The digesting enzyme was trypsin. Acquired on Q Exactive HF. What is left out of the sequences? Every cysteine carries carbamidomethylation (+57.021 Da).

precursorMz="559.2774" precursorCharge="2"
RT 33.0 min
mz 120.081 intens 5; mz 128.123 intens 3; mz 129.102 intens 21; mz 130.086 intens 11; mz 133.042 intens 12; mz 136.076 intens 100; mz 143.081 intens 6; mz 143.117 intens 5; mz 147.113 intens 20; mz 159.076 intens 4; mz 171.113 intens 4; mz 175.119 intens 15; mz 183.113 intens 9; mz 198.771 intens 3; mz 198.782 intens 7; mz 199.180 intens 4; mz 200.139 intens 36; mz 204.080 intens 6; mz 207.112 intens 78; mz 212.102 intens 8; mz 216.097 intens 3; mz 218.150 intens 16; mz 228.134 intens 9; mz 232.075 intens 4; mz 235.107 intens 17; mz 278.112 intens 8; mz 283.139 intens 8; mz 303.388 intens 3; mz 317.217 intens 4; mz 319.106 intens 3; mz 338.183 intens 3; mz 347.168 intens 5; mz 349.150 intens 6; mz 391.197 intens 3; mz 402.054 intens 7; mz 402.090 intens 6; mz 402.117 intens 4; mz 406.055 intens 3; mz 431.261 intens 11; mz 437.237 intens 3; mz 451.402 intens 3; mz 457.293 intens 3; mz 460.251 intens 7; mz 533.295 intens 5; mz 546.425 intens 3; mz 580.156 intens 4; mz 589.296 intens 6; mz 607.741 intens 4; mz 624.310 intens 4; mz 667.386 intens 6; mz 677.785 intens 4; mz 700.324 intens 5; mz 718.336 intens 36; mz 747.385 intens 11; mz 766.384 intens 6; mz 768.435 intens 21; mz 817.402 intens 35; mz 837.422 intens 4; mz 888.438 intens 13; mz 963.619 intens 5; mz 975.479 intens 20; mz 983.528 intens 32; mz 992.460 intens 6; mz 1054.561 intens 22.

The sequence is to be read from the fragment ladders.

The uncharged mass of the precursor at m/z 559.2774 (2+) is 1116.540 Da.

y ladder (C-terminus first), start = water + proton (19.018):
y1 175.119: +156.101 = R
y3 347.168: +172.049 = maybe D + G; order not shown
y4 460.251: +113.083 = L/I
y5 589.296: +129.045 = E
y6 718.336: +129.040 = E
y7 817.402: +99.066 = V
y8 888.438: +71.036 = A
y9 975.479: +87.041 = S
What remains between the final y ion and the whole peptide (MH+)? 142.07 = a mass that would fit A + A

Sequence with mass gaps: <142.07>SAVEEL<172.049>R. Any L could be I.

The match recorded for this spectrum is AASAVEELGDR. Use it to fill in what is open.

142.07 = AA (calculated 142.074)
172.049 = GD (calculated 172.048)
Whole peptide: calculated 1116.541 Da, measured 1116.540.

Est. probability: 0.99
Peak labels: 718.336 (y6), 817.402 (y7), 975.479 (y9), 175.119 (y1), 888.438 (y8), 283.139 (b4-H2O), 212.102 (b3-H2O), 460.251 (y4), 143.081 (b2), 589.296 (y5), 700.324 (y6-H2O), 347.168 (y3)
Probably mixed in: AYNLCASQTHVNVAK (3+, m/z 559.28): 147.113 (y1), 218.150 (y2), 235.107 (b2), 317.217 (y3), 349.150 (b3), 431.261 (y4), 667.386 (y6), 768.435 (y7), 983.528 (y9), 1054.561 (y10)